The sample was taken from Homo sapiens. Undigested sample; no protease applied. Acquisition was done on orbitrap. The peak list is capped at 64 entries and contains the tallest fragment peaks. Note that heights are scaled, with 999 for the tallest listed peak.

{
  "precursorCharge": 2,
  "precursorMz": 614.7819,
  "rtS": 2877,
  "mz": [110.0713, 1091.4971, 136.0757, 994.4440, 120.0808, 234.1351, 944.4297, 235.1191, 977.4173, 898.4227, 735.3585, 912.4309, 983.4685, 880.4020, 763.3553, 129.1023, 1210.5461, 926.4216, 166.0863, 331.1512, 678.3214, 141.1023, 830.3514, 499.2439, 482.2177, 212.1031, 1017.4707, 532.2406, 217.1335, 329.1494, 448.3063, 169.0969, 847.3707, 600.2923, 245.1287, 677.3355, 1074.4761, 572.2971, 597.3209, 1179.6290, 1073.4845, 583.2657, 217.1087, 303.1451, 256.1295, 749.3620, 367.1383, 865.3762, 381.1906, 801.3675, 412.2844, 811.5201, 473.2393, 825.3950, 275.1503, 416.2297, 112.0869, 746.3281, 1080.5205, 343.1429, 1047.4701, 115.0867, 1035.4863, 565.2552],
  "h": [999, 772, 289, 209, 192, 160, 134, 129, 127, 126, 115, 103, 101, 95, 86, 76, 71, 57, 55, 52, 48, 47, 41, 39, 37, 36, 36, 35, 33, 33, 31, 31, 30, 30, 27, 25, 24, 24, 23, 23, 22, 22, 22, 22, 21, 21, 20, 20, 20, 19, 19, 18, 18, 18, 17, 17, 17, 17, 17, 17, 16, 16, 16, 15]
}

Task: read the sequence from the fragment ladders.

Taking the precursor at m/z 614.7819 with its charge of 2+, we get a neutral mass of 1227.549 Da.

For the y series, read from the C-terminus and start from water plus a proton (19.018):
y1 166.0863: +147.0685 = F
y2 329.1494: +163.0631 = Y
y? 749.3620: +420.2126 = a gap, not read here
y? 880.4020: +131.0400 = M
y? 994.4440: +114.0420 = N
y? 1091.4971: +97.0531 = P
Final y -> MH+: 137.06 = H

Result: HPNM[420.2126]YF, incomplete where a mass is shown.

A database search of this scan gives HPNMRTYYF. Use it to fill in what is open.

420.2126 Da is RTY, whose residues add up to 420.212.
Whole peptide: calculated 1227.550 Da, measured 1227.549.

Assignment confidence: firm, 99%
Annotated peaks: 110.0713 [H immonium], 112.0869 [R-NH3 immonium], 120.0808 [F immonium], 136.0757 [Y immonium], 166.0863 [y1], 212.1031 [int(PN)], 217.1087 [b2-H2O], 235.1191 [b2], 329.1494 [y2], 331.1512 [b3-H2O], 343.1429 [int(PNM)], 499.2439 [int(PNMR)], 532.2406 [b8++], 600.2923 [int(PNMRT)], 749.3620 [y5], 763.3553 [int(PNMRTY)], 880.4020 [y6], 977.4173 [y7-NH3], 994.4440 [y7], 1073.4845 [y8-H2O], 1074.4761 [y8-NH3], 1091.4971 [y8]